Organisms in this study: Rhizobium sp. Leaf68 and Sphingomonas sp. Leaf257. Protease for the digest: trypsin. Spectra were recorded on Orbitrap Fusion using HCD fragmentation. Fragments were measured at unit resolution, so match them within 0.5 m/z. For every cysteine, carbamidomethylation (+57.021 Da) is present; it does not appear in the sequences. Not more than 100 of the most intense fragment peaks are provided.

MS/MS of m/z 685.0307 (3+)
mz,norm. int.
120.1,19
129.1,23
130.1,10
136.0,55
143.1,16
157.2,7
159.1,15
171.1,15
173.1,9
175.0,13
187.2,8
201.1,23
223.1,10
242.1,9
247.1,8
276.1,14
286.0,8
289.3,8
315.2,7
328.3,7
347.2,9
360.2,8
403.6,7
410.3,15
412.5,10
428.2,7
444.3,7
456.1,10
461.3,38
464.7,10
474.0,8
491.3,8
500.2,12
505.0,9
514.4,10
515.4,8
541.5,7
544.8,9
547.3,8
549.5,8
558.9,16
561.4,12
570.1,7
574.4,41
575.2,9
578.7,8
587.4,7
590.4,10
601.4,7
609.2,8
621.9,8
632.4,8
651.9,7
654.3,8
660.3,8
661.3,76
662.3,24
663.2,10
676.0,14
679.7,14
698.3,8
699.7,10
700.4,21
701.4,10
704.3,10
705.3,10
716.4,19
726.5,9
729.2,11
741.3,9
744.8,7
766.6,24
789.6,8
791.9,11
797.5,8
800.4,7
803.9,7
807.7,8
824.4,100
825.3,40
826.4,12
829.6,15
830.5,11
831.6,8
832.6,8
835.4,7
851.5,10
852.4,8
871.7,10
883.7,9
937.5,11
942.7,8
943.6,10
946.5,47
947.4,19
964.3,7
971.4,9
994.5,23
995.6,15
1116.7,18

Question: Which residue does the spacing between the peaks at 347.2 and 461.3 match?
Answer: Observed 114.1, residue mass 114.0, matched to asparagine (N).

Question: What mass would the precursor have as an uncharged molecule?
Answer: Multiplying (m/z − 1.00728) by 3 gives a neutral mass of 2052.070 Da.

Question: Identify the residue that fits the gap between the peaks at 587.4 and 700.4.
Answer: For a gap of 113.0, the match is leucine or isoleucine (L/I), with residue mass 113.1.

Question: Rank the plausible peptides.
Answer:
- KLSGGGSLMDIGIYSLNATR	near certain

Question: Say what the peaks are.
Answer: {"175.0": "y1", "276.1": "y2", "347.2": "y3", "461.3": "y4", "574.4": "y5", "661.3": "y6", "824.4": "y7", "937.5": "y8", "994.5": "y9", "242.1": "b2", "500.2": "b6", "587.4": "b7", "700.4": "b8", "946.5": "b10", "474.0": "b10^2", "1116.7": "b12", "558.9": "b12^2", "157.2": "y1-H2O", "444.3": "y4-NH3", "136.0": "Y immonium", "575.2": "y5+i", "662.3": "y6+i", "701.4": "b8+i", "825.3": "y7+i", "947.4": "b10+i", "995.6": "y9+i"}

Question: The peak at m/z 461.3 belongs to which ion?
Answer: For m/z 461.3, the assignment is y4: the last 4 residues (NATR), charge 1+.

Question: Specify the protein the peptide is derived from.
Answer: Gfo/Idh/MocA family oxidoreductase (N4G62_03175, A0ABU5LMS4, Sphingomonas sanguinis), residues 201 to 220 (shared; other genes: 3).

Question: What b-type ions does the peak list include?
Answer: b2, b6, b7, b8, b10 and b12.